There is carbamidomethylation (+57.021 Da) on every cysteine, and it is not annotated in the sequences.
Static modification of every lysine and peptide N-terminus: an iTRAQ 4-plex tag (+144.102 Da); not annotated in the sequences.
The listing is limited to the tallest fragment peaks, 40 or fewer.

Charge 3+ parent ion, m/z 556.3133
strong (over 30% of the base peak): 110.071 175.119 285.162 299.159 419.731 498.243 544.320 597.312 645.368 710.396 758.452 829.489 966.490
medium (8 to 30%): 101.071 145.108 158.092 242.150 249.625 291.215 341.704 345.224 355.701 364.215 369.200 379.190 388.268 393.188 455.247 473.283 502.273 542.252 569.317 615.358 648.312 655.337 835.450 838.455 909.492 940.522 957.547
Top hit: SHEVIQALTAQGIR [99%]
Mods: only the fixed ones | Precursor error: -6.2 ppm | Taxon: Mus musculus
Interpreted peaks: 101.071 (immonium Q), 110.071 (immonium H), 145.108 (whole tag), 158.092 (y1-NH3), 175.119 (y1), 242.150 (int(IQ)), 249.625 (b3²⁺), 299.159 (b4²⁺), 345.224 (y3), 355.701 (b5²⁺), 369.200 (b2), 419.731 (b6²⁺), 455.247 (b7²⁺), 473.283 (y4), 498.243 (b3), 544.320 (y5), 569.317 (a4), 597.312 (b4), 645.368 (y6), 710.396 (b5), 758.452 (y7), 829.489 (y8), 838.455 (b6), 909.492 (b7), 940.522 (y9-NH3), 957.547 (y9)

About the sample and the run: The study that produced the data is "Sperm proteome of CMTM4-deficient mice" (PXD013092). Species: Mus musculus. Recorded for this sample: material: sperm; itraq mix: Cmtm4 knockout and wild type. The protein sample was treated with trypsin for digestion. The mass spectrometer was Q Exactive.